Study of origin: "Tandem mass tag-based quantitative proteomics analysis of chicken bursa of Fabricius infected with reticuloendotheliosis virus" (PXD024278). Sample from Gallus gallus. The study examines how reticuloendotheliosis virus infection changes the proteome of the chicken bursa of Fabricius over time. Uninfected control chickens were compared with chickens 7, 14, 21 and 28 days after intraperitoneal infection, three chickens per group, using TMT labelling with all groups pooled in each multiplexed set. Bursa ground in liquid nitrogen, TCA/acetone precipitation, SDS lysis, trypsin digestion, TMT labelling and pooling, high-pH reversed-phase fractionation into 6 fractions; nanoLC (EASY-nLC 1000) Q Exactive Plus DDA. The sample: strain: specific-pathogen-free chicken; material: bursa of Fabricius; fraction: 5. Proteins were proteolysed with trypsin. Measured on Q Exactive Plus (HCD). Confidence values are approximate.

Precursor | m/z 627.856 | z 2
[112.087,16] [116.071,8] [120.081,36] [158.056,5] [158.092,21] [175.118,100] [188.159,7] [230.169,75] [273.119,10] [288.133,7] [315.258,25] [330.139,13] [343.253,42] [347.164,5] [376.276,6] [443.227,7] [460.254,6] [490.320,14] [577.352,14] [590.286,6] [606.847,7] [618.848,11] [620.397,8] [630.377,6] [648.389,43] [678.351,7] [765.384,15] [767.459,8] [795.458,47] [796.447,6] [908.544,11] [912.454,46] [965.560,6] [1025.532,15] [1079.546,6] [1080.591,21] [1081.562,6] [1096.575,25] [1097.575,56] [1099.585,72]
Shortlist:
* (tmt)-LFSAFLGDR (confidence 99%)
Calculated mass: 1253.6971 Da | Explained intensity: 73% | Backbone bonds with an ion: 8 of 8 | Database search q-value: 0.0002 | Species: Gallus gallus
Peak labels:
112.09 R-NH3 immonium
120.08 F immonium
158.09 y1-NH3
175.12 y1
230.17 intact tag
273.12 y2-NH3
315.26 a1
330.14 y3-NH3
343.25 b1
347.16 y3
443.23 y4-NH3
460.25 y4
490.32 b2
577.35 b3
590.29 y5-NH3
618.85 p-H2O²⁺
620.40 a4
630.38 b4-H2O
648.39 b4
678.35 y6
765.38 y7
767.46 a5
795.46 b5
908.54 b6
912.45 y8
965.56 b7
1080.59 b8